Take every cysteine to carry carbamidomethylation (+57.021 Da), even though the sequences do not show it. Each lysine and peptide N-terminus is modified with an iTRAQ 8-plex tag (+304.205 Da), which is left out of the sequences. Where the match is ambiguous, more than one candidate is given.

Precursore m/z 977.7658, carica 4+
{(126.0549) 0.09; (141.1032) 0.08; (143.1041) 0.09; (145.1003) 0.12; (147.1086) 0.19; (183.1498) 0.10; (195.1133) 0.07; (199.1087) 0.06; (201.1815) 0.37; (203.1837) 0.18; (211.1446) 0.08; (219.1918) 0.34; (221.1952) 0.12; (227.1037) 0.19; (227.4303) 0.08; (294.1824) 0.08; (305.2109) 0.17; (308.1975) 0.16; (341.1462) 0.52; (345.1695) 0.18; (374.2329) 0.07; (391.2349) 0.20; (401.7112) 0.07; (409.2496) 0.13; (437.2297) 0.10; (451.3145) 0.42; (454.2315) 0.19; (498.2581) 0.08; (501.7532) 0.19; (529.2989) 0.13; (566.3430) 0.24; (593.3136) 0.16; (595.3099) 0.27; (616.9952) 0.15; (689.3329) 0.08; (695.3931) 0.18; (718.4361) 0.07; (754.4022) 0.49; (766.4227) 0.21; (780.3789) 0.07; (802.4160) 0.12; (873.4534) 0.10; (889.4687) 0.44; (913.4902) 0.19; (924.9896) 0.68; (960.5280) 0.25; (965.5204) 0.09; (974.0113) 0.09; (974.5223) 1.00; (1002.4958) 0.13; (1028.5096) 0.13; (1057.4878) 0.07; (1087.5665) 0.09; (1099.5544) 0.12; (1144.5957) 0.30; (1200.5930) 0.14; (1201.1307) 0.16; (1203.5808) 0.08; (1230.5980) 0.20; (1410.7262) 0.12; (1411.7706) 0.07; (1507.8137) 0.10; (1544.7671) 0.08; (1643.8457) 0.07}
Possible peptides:
1. SHCIAEIDKDAVPENLPPLTADFAEDK - firm, 99%
Calculated monoisotopic mass: 3907.0441 Da
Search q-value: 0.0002
Observed mass: 3907.034 Da
Stretches of unproven order: S1-H2, I7-D8, K9-D10, P13-E14, P18-L19
Fragment annotation: {"y1": 451.3145, "y2": 566.3430, "y3": 695.3931, "y4": 766.4227, "y5": 913.4902, "y6": 1028.5096, "y7": 1099.5544, "y8": 1200.5930, "y10": 1410.7262, "y11^2": 754.4022, "b2": 529.2989, "b3": 689.3329, "b3^2": 345.1695, "b4": 802.4160, "b4^2": 401.7112, "b5": 873.4534, "b5^2": 437.2297, "b6": 1002.4958, "b6^2": 501.7532, "b8": 1230.5980, "b10^2": 889.4687, "b10^3": 593.3136, "b11^2": 924.9896, "b11^3": 616.9952, "b12^2": 974.5223, "b14^2": 1087.5665, "b15^2": 1144.5957, "b16^2": 1201.1307, "b12-H2O^2": 965.5204, "internal LP-CO": 183.1498, "internal PP": 195.1133, "internal PE-CO": 199.1087, "internal LP": 211.1446, "internal PE": 227.1037, "internal LPP": 308.1975, "internal PEN": 341.1462, "internal PENL": 454.2315, "internal PLTAD": 498.2581, "internal PPLTAD": 595.3099, "internal KDAV": 718.4361, "whole tag": 305.2109}

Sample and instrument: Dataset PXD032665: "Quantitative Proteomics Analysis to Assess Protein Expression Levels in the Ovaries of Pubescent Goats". Sample species: Capra hircus. The peptides come from proteins digested with trypsin. The instrument in this experiment was Q Exactive HF.